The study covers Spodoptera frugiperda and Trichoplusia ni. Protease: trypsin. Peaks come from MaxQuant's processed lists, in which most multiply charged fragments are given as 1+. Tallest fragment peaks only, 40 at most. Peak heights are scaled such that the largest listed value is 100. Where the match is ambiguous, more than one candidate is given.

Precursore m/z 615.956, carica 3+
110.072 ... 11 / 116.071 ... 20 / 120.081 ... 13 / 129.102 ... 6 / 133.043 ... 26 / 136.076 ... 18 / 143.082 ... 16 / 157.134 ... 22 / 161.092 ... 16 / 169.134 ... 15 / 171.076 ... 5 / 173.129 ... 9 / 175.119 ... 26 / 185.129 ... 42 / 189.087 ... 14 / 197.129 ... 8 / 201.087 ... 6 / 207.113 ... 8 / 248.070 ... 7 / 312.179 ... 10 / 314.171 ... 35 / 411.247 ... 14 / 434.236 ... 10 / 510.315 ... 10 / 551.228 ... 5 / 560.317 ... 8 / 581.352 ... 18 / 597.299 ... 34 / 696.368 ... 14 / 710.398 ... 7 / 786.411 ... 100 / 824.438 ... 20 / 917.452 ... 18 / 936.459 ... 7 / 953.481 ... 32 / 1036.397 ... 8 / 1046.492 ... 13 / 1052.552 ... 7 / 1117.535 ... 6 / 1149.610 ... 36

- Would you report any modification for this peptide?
  Yes. Mods: carbamidomethylation on C3.

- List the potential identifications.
  STC(cam)SFNPVENEAVVHR
Confidence: 99%

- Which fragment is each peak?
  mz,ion
110.072,Imm-H
120.081,Imm-F
133.043,Imm-C(cam)
161.092,a2
171.076,b2-H2O
175.119,y1
189.087,b2
312.179,y2
411.247,y3
510.315,y4
581.352,y5
710.398,y6
824.438,y7
936.459,y8-NH3
953.481,y8
1052.552,y9
1149.610,y10

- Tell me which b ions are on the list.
  b2.

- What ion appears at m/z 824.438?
  The peak at m/z 824.438 comes from y7, that is, the last 7 residues (NEAVVHR), charge 1+.

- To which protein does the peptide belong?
  tRNA (cytosine(34)-C(5))-methyltransferase (LOC118277603, A0A9R0DS07, Spodoptera frugiperda), residues 346 to 361 (not unique: other genes encoding it, 2).